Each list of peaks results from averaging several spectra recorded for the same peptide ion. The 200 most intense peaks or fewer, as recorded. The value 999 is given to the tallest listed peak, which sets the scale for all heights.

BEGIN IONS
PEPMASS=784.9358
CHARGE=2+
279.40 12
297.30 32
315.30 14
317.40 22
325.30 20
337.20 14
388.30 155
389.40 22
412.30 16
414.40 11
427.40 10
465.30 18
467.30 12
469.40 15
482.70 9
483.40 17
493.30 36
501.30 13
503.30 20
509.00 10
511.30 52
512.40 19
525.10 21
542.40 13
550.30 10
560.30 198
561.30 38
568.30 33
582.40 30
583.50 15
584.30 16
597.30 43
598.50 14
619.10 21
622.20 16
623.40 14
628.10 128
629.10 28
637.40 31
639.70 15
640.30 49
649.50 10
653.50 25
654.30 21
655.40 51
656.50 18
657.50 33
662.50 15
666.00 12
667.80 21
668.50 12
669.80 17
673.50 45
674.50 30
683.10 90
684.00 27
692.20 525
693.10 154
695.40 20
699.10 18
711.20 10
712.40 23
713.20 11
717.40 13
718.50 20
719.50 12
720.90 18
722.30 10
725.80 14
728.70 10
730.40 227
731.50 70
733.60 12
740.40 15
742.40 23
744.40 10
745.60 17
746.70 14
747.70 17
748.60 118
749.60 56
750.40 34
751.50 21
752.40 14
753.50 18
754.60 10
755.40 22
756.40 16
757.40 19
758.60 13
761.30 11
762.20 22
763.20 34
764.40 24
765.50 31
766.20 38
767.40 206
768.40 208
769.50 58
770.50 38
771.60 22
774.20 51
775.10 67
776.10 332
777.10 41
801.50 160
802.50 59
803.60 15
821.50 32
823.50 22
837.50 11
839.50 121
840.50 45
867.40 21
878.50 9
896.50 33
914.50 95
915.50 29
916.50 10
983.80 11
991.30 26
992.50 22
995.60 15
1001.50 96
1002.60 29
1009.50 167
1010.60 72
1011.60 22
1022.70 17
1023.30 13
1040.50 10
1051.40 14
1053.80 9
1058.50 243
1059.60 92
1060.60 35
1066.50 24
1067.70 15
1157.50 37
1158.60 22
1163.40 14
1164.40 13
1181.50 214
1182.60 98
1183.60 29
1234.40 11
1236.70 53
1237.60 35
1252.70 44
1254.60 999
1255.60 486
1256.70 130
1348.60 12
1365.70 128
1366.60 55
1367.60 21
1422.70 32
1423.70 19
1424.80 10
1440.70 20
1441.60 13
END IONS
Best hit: GEKPVGSLAGIGDALGK
Assignment confidence: 99%
Modifications: none; Theoretical neutral mass: 1567.8570 Da; Matched intensity: 66%; Backbone bonds with an ion: 14 of 16; Order not fixed by the main ion series: G1-E2, P4-V5
Marked peaks:
- 388.30: y4
- 389.40: y4 isotope
- 493.30: b5-18
- 503.30: y5
- 511.30: b5
- 512.40: b5 isotope
- 560.30: y6
- 561.30: y6 isotope
- 568.30: b6
- 628.10: y14(2+)
- 637.40: b7-18
- 673.50: y7
- 692.20: y15(2+)
- 712.40: y8-18
- 730.40: y8
- 731.50: y8 isotope
- 768.40: b8
- 769.50: b8 isotope
- 776.10: precursor-18(2+)
- 801.50: y9
- 802.50: y9 isotope
- 821.50: b9-18
- 839.50: b9
- 840.50: b9 isotope
- 914.50: y10
- 915.50: y10 isotope
- 1001.50: y11
- 1002.60: y11 isotope
- 1009.50: b11
- 1010.60: b11 isotope
- 1058.50: y12
- 1059.60: y12 isotope
- 1066.50: b12
- 1067.70: b12 isotope
- 1181.50: b13
- 1182.60: b13 isotope
- 1236.70: y14-18
- 1252.70: b14
- 1254.60: y14
- 1255.60: y14 isotope
- 1365.70: b15
- 1366.60: b15 isotope
- 1422.70: b16
- 1423.70: b16 isotope

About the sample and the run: The sample was obtained from Rattus norvegicus. Fragment ions were generated by CID. Expect fragment mass errors of up to 0.5 m/z.